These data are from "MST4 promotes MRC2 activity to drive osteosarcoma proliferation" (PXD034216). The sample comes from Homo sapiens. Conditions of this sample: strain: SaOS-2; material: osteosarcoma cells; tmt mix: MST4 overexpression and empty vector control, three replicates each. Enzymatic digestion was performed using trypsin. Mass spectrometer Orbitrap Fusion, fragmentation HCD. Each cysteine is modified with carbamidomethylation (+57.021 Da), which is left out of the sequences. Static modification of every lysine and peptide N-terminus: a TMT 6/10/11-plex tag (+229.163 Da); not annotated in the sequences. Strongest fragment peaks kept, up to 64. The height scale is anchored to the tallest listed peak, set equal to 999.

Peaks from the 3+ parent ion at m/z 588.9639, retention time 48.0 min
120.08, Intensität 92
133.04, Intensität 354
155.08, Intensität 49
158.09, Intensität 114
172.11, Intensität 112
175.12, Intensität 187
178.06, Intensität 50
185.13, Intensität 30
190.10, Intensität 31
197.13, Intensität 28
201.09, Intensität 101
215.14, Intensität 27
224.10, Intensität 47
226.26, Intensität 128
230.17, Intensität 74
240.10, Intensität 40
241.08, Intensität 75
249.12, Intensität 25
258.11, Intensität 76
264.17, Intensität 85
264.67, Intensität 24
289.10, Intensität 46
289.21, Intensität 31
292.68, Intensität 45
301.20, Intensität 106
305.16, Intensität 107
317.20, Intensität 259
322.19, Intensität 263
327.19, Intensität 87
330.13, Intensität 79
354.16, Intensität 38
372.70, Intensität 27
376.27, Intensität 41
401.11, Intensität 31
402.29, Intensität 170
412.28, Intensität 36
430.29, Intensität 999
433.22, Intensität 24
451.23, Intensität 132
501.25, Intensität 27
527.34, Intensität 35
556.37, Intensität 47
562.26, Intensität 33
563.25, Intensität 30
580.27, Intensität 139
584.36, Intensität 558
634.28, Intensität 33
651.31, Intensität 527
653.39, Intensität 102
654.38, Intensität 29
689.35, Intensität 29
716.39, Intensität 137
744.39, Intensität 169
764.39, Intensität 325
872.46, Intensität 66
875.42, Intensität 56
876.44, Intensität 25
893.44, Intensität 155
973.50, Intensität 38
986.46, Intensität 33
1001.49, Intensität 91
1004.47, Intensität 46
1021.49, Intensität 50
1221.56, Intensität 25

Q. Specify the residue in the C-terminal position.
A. It is arginine (R).

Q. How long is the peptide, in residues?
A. The peptide has 13 residues.

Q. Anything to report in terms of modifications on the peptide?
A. No modifications to list.

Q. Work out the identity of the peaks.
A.
* 120.08 = imm(F)
* 133.04 = imm(C(cam))
* 155.08 = PG internal
* 158.09 = y1-17
* 175.12 = y1
* 185.13 = IA internal
* 201.09 = AE internal
* 230.17 = whole tag
* 240.10 = QE-18 internal
* 258.11 = QE internal
* 289.10 = CQ internal
* 289.21 = a1
* 305.16 = y2-17
* 317.20 = b1
* 322.19 = y2
* 330.13 = AEE internal
* 402.29 = a2
* 412.28 = b2-18
* 430.29 = b2
* 433.22 = y3-18
* 451.23 = y3
* 527.34 = b3
* 556.37 = a4
* 562.26 = y4-18
* 580.27 = y4
* 584.36 = b4
* 634.28 = y5-17
* 651.31 = y5
* 744.39 = b5
* 764.39 = y6
* 875.42 = y7-18
* 893.44 = y7
* 973.50 = a7
* 1001.49 = b7
* 1004.47 = y8-17
* 1021.49 = y8

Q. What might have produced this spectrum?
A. SLPGCQEIAEEFR - near certain, 99%

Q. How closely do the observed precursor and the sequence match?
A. m/z calculated: 588.9645. Resulting error: -0.9 ppm.

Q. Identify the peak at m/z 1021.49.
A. Identity of m/z 1021.49: y8 - the last 8 residues (QEIAEEFR), charge 1+.